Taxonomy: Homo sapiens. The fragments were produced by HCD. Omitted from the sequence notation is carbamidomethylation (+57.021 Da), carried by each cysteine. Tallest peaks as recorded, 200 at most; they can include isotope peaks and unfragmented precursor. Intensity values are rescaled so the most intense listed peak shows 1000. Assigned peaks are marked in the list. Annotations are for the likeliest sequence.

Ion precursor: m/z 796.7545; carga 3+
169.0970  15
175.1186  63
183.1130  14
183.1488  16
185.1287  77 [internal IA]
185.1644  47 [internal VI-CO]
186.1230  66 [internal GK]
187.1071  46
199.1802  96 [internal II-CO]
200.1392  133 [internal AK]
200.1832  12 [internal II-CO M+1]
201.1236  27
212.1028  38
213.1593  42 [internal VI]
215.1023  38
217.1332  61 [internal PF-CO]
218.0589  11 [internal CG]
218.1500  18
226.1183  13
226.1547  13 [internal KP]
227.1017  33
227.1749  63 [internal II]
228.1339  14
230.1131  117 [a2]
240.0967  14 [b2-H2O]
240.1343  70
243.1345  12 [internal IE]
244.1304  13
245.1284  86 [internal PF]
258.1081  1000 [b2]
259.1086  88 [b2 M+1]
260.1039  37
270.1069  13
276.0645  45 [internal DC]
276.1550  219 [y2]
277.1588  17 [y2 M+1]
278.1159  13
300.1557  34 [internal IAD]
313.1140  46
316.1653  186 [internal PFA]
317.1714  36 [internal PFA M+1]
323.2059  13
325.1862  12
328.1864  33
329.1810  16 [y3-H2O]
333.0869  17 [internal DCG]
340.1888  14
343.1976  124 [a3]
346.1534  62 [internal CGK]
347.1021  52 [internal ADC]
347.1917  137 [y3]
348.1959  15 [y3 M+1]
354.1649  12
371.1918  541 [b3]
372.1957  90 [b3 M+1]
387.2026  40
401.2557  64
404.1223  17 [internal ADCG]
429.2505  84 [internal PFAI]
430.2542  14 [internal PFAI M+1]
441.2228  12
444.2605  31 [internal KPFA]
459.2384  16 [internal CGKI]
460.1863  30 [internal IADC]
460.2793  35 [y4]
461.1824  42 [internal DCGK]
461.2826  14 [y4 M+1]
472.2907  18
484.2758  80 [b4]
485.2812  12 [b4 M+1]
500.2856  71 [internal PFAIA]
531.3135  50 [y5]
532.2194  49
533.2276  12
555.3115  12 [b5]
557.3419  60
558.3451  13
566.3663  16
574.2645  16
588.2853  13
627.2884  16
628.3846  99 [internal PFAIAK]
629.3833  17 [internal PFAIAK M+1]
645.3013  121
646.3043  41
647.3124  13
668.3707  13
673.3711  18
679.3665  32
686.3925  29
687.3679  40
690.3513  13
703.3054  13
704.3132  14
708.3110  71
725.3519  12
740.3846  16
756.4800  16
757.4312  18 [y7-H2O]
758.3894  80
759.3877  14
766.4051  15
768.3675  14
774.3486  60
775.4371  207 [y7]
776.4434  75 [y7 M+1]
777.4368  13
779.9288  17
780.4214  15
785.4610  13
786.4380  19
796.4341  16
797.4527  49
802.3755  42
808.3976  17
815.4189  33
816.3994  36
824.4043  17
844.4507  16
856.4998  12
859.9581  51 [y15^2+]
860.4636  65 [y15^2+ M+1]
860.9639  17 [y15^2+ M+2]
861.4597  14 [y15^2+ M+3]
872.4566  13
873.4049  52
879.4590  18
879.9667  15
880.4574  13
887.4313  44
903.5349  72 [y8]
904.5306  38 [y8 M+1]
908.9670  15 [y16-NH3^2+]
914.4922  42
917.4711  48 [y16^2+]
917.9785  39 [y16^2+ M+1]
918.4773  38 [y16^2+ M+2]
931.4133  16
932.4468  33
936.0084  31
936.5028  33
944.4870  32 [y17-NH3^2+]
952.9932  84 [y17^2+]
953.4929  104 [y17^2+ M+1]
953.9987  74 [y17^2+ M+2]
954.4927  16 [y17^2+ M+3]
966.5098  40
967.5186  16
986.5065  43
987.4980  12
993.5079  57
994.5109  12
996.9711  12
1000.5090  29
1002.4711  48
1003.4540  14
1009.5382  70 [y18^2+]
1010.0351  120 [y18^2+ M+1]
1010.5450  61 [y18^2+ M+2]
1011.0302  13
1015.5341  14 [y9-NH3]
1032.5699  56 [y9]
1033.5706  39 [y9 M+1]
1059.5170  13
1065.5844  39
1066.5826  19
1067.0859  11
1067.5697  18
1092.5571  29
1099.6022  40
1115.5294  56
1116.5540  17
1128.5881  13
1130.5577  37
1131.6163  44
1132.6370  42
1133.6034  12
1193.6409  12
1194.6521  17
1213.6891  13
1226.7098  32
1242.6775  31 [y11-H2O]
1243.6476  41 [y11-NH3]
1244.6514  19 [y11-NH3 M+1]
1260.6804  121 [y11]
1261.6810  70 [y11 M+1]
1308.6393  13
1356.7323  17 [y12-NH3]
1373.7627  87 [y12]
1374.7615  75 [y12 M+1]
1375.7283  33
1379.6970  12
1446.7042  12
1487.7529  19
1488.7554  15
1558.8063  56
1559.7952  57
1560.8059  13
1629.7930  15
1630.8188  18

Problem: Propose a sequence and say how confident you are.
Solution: {"(carb)-DVIIADCGKIEVEKPFAIAKE": "99%"}

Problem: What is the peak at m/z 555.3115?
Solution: The peak at m/z 555.3115 belongs to b5, i.e. the first 5 residues (DVIIA), charge 1+.

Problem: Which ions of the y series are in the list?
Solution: y2, y3, y4, y5, y7, y8, y9, y11, y12, y15, y16, y17 and y18.

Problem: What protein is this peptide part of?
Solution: Peptidyl-prolyl cis-trans isomerase B (PPIB, P23284), residues 196 to 216.